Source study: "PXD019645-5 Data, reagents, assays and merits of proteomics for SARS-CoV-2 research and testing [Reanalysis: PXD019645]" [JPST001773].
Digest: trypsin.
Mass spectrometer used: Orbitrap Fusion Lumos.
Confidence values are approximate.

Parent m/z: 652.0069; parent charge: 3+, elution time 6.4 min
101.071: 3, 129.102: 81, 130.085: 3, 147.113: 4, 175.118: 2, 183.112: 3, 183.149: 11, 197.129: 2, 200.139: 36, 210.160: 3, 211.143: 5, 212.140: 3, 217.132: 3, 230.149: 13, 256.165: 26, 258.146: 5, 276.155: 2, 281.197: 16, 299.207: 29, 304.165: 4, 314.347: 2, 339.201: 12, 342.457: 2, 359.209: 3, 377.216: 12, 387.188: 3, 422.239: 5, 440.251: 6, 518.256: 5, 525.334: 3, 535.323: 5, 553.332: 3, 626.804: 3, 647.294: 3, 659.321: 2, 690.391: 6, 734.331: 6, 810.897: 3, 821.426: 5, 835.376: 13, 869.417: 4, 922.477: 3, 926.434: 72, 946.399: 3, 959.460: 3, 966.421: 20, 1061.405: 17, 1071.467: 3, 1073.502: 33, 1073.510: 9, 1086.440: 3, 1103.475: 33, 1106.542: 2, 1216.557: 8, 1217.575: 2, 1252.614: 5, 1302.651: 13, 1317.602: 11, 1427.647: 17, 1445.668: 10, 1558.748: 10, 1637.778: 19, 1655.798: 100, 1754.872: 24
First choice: AKVPLQTLHMTSENQEK, probability 99%
PTMs: none; Molecular formula: C83H140N24O28S; Theoretical neutral mass: 1952.9990 Da; Mass error: -0.0 ppm; Observed mass: 1952.999 Da
Marked peaks:
101.071: imm Q
129.102: y1-H2O
130.085: y1-NH3
147.113: y1
183.112: b2-NH3
183.149: int. PL-CO
197.129: int. VP
200.139: b2
211.143: int. PL
258.146: y2-H2O
276.155: y2
281.197: b3-H2O
299.207: b3
339.201: int. PLQ
387.188: y3-NH3
440.251: int. PLQT
518.256: y4
553.332: int. PLQTL
647.294: y5
690.391: int. PLQTLH
734.331: y6
835.376: y7
966.421: y8
1086.440: y9-NH3
1103.475: y9
1216.557: y10
1317.602: y11
1427.647: y12-H2O
1445.668: y12
1558.748: y13
1637.778: y14-H2O
1655.798: y14
1754.872: y15